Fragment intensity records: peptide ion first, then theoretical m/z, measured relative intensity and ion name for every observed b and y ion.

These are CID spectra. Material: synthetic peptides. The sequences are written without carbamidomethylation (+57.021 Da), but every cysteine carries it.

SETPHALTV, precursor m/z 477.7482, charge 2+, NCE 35
<pre>
217.0819 ... 51 [b2]
219.1339 ... 30 [y2]
318.1296 ... 18 [b3]
319.1870 ... 2 [y6^2]
332.2180 ... 2 [y3]
368.6848 ... 2 [b7^2]
369.7109 ... 9 [y7^2]
403.2551 ... 2 [y4]
419.2087 ... 32 [b8^2]
434.2322 ... 2 [y8^2]
540.3140 ... 7 [y5]
552.2413 ... 5 [b5]
623.2784 ... 3 [b6]
637.3668 ... 40 [y6]
736.3624 ... 37 [b7]
738.4145 ... 100 [y7]
837.4101 ... 32 [b8]
</pre>

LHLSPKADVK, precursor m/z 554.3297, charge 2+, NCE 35
<pre>
246.1812 ... 40 [y2]
251.1503 ... 30 [b2]
364.2343 ... 18 [b3]
432.2453 ... 1 [y4]
451.2664 ... 5 [b4]
481.2769 ... 2 [b9^2]
497.7876 ... 18 [y9^2]
657.3930 ... 11 [y6]
676.4141 ... 1 [b6]
744.4250 ... 25 [y7]
857.5091 ... 51 [y8]
862.4781 ... 100 [b8]
961.5466 ... 9 [b9]
</pre>

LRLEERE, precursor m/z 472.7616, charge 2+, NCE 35
<pre>
148.0604 ... 3 [y1]
256.6632 ... 1 [b4^2]
270.1924 ... 20 [b2]
304.1616 ... 53 [y2]
321.1845 ... 1 [b5^2]
338.1690 ... 2 [y5^2]
383.2765 ... 11 [b3]
399.2350 ... 70 [b6^2]
416.2196 ... 58 [y6^2]
433.2041 ... 96 [y3]
512.3191 ... 100 [b4]
562.2467 ... 12 [y4]
641.3617 ... 42 [b5]
675.3308 ... 54 [y5]
797.4628 ... 3 [b6]
831.4319 ... 4 [y6]
</pre>

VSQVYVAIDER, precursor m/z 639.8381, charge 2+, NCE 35
<pre>
304.1616 ... 18 [y2]
315.1663 ... 17 [b3]
414.2347 ... 31 [b4]
419.1885 ... 44 [y3]
532.2725 ... 50 [y4]
546.7878 ... 41 [y9^2]
577.2980 ... 34 [b5]
590.3038 ... 8 [y10^2]
603.3097 ... 74 [y5]
676.3665 ... 41 [b6]
702.3781 ... 59 [y6]
747.4036 ... 32 [b7]
860.4876 ... 35 [b8]
865.4414 ... 100 [y7]
964.5098 ... 35 [y8]
975.5146 ... 12 [b9]
1092.5684 ... 6 [y9]
1104.5571 ... 3 [b10]
1179.6005 ... 1 [y10]
</pre>

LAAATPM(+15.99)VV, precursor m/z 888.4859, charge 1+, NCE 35
<pre>
364.1901 ... 1 [y3]
428.2504 ... 1 [b5]
461.2428 ... 100 [y4]
562.2905 ... 14 [y5]
633.3276 ... 2 [y6]
672.3385 ... 4 [b7]
704.3647 ... 7 [y7]
771.4069 ... 35 [b8]
</pre>

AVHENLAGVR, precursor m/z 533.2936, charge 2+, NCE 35
<pre>
175.1190 ... 2 [y1]
308.1717 ... 7 [b3]
331.2088 ... 4 [y3]
402.2459 ... 6 [y4]
437.2143 ... 4 [b4]
448.2408 ... 100 [y8^2]
497.7751 ... 5 [y9^2]
515.3300 ... 15 [y5]
551.2573 ... 2 [b5]
629.3729 ... 12 [y6]
664.3413 ... 3 [b6]
735.3784 ... 4 [b7]
758.4155 ... 20 [y7]
891.4683 ... 2 [b9]
895.4744 ... 5 [y8]
</pre>

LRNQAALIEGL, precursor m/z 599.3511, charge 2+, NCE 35
<pre>
189.1234 ... 4 [y2]
270.1924 ... 2 [b2]
318.1660 ... 20 [y3]
384.2354 ... 7 [b3]
431.2500 ... 27 [y4]
440.7718 ... 24 [b8^2]
505.2931 ... 62 [b9^2]
512.2939 ... 6 [b4]
533.8038 ... 80 [b10^2]
542.8091 ... 11 [y10^2]
544.3341 ... 21 [y5]
583.3311 ... 15 [b5]
615.3712 ... 6 [y6]
654.3682 ... 31 [b6]
686.4083 ... 4 [y7]
767.4523 ... 72 [b7]
880.5363 ... 100 [b8]
928.5098 ... 3 [y9]
1009.5789 ... 19 [b9]
1066.6003 ... 7 [b10]
</pre>

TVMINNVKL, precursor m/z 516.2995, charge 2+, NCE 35
<pre>
201.1234 ... 26 [b2]
260.1969 ... 8 [y2]
332.1638 ... 8 [b3]
359.2653 ... 1 [y3]
416.2415 ... 21 [y7^2]
445.2479 ... 4 [b4]
450.7522 ... 10 [b8^2]
465.7757 ... 2 [y8^2]
473.3082 ... 3 [y4]
587.3511 ... 14 [y5]
700.4352 ... 19 [y6]
772.4022 ... 12 [b7]
831.4757 ... 100 [y7]
900.4971 ... 5 [b8]
</pre>

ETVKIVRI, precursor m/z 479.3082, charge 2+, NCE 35
<pre>
288.2030 ... 7 [y2]
314.7289 ... 13 [y5^2]
364.2631 ... 27 [y6^2]
387.2714 ... 47 [y3]
413.7609 ... 100 [b7^2]
414.7869 ... 67 [y7^2]
458.2609 ... 20 [b4]
500.3555 ... 60 [y4]
628.4504 ... 33 [y5]
727.5189 ... 13 [y6]
826.5145 ... 7 [b7]
</pre>

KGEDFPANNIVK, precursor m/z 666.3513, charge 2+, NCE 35
<pre>
246.1812 ... 9 [y2]
315.1663 ... 7 [b3]
337.6609 ... 2 [b6^2]
359.2653 ... 4 [y3]
373.1794 ... 4 [b7^2]
430.1932 ... 44 [b4]
451.7584 ... 4 [y8^2]
473.3082 ... 5 [y4]
487.2223 ... 27 [b9^2]
543.7643 ... 20 [b10^2]
573.7931 ... 16 [y10^2]
577.2617 ... 36 [b5]
587.3511 ... 7 [y5]
593.2986 ... 5 [b11^2]
602.3038 ... 5 [y11^2]
658.3882 ... 71 [y6]
674.3144 ... 11 [b6]
745.3515 ... 11 [b7]
755.4410 ... 100 [y7]
859.3945 ... 13 [b8]
902.5094 ... 80 [y8]
973.4374 ... 42 [b9]
1017.5364 ... 15 [y9]
1086.5215 ... 42 [b10]
1146.5790 ... 9 [y10]
1185.5898 ... 44 [b11]
1203.6005 ... 47 [y11]
</pre>

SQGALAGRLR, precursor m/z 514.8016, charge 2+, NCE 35
<pre>
175.1190 ... 62 [y1]
216.0979 ... 62 [b2]
273.1194 ... 65 [b3]
286.6850 ... 6 [y5^2]
288.2030 ... 29 [y2]
343.2270 ... 19 [y6^2]
344.1565 ... 33 [b4]
371.2037 ... 6 [b8^2]
378.7456 ... 23 [y7^2]
407.2563 ... 100 [y8^2]
427.7458 ... 13 [b9^2]
444.3041 ... 10 [y3]
457.2405 ... 19 [b5]
471.2856 ... 40 [y9^2]
501.3256 ... 58 [y4]
528.2776 ... 8 [b6]
572.3627 ... 69 [y5]
585.2991 ... 4 [b7]
685.4468 ... 42 [y6]
741.4002 ... 56 [b8]
756.4839 ... 12 [y7]
813.5054 ... 63 [y8]
854.4843 ... 98 [b9]
</pre>